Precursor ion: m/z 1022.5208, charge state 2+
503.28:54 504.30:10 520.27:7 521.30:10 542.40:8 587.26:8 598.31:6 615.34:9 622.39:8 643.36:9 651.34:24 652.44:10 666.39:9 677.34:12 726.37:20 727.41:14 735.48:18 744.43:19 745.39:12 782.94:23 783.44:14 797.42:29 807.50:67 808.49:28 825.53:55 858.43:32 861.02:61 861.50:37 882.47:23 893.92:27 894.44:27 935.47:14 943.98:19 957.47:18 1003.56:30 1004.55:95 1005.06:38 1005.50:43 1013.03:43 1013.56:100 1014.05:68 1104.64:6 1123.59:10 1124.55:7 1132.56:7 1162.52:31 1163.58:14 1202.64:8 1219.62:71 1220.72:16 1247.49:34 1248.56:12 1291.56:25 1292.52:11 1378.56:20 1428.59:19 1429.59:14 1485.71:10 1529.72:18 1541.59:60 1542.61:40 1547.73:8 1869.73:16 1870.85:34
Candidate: AHDIANILQQDHERLDR (99%)
Modified residues: none; Formula: C85H138N30O29; Calculated mass: 2043.0246 Da; Precursor mass error: +1.2 ppm; Intensity explained: 26%; Cleavages seen: 7 of 16; Order not fixed by the main ion series: A1-D3, I4-N6, L8-Q10, H12-E13, R14-D16
Fragment matches: 825.53: y6 | 861.02: y14++ | 622.39: b6 | 735.48: b7 | 1104.64: b10 | 1219.62: b11 | 1485.71: b13 | 1869.73: b16 | 935.47: b16++ | 542.40: y4-NH3 | 1291.56: y10-H2O | 1202.64: b11-NH3 | 1013.56: precursor-H2O++ | 1220.72: b11 isotope | 1292.52: y10-H2O isotope

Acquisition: Biological source: Acidithiobacillus caldus. Experimental condition: material: planktonic cells. Enzyme used for proteolysis: trypsin. Measurements were performed with LTQ Orbitrap Elite as the instrument. Fragment masses are of low resolution, good to about 0.5 m/z.